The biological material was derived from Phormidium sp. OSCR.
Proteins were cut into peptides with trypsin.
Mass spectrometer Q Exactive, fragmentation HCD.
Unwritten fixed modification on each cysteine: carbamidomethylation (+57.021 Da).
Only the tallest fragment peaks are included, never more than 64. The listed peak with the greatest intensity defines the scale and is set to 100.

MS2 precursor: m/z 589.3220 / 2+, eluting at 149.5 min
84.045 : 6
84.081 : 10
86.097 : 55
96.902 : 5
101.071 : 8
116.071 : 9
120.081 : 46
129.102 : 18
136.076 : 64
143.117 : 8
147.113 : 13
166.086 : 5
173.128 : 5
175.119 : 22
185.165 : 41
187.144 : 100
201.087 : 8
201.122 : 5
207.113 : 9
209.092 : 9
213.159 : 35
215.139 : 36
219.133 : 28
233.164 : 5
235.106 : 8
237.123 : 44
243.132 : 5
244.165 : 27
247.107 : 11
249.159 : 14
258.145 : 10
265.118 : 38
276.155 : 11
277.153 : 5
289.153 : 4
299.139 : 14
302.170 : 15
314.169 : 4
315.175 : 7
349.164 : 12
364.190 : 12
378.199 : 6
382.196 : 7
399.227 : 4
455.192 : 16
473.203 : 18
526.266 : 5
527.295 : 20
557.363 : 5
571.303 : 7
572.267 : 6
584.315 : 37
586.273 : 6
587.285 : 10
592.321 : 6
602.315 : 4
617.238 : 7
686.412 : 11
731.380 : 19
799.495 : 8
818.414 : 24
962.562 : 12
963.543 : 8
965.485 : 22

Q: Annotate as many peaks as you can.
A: immonium L/I at 86.10; immonium F at 120.08; y1 at 175.12; a2 at 185.17; b2 at 213.16; y3-18 at 315.18; y5 at 527.30; y6 at 584.32; y7 at 731.38; y8 at 818.41; y9 at 965.49

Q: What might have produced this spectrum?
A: VLFSFGPPGTR
Confidence: secure, 99%
Likely interfering peptide: TLYLETIVPK (2+), giving y1 at 147.11; b2 at 215.14; y2 at 244.17; b3 at 378.20; y5 at 557.36; y6 at 686.41; y7 at 799.50; y8 at 962.56